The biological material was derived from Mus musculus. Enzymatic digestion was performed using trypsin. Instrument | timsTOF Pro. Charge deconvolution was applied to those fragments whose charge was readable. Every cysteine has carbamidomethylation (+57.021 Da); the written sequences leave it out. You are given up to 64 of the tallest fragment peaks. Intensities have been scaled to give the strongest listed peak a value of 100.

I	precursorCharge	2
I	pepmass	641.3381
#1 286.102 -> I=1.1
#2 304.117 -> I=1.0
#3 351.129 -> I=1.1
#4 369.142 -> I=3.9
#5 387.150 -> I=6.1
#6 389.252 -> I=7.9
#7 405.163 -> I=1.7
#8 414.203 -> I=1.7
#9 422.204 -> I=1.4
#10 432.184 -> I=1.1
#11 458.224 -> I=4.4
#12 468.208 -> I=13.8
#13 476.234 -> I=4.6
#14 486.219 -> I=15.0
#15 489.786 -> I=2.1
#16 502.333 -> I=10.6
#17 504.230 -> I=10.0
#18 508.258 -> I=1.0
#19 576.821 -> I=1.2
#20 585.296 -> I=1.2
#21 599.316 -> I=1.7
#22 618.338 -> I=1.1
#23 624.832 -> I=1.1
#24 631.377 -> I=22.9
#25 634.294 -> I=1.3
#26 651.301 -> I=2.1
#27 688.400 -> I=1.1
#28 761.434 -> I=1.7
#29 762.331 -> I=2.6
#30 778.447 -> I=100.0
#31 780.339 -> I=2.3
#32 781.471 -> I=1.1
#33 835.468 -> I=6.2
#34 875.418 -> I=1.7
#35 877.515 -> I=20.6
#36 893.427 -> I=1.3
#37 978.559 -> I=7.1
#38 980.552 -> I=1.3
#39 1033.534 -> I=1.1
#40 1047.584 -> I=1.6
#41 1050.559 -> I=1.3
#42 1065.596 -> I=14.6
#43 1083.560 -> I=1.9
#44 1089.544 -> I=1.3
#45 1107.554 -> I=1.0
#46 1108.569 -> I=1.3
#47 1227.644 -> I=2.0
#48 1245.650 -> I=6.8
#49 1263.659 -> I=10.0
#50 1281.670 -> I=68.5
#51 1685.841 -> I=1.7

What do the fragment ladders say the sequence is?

Since the precursor at m/z 641.3381 has charge 2+, its neutral mass is 1280.662 Da.

Beginning at water plus a proton (19.018), read the y ions from the C-terminus:
y 389.252: +370.234 = a stretch that the mass alone does not identify
y 502.333: +113.081 = L/I
y 631.377: +129.044 = E
y 778.447: +147.070 = F
y 877.515: +99.068 = V
y 978.559: +101.044 = T
y 1065.596: +87.037 = S
From the last y ion to the intact peptide (MH+): 216.07 = possibly D + T, or E + S

Series: b; read from: N-terminus; start: a proton (1.007):
b 304.117: +303.110 = a stretch that the mass alone does not identify
b 405.163: +101.046 = T
b 504.230: +99.067 = V
b 651.301: +147.071 = F
b 780.339: +129.038 = E
b 893.427: +113.088 = L/I
b 1107.554: +214.127 = possibly L/I + T
Remainder from the last b ion to MH+ minus water: 156.10 = R

Reading, N- to C-terminus: <gap 216.07>STVFEL<gap 214.127>R (unresolved stretches are given as masses). Each L may be isoleucine.

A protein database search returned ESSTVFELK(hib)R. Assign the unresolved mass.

216.07 Da is ES, whose residues add up to 216.075.
214.127 Da is K(hib), whose residues add up to 214.132.
Its calculated mass is 1280.661 Da, and the precursor gives 1280.662.

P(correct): 0.90
Assignments:
389.252 → y2
502.333 → y3
631.377 → y4
778.447 → y5
877.515 → y6
978.559 → y7
489.786 → y7++
1065.596 → y8
576.821 → y9++
304.117 → b3
405.163 → b4
504.230 → b5
651.301 → b6
780.339 → b7
893.427 → b8
1107.554 → b9
1047.584 → y8-H2O
286.102 → b3-H2O
387.150 → b4-H2O
486.219 → b5-H2O
762.331 → b7-H2O
875.418 → b8-H2O
1089.544 → b9-H2O
476.234 → a5
1281.670 → precursor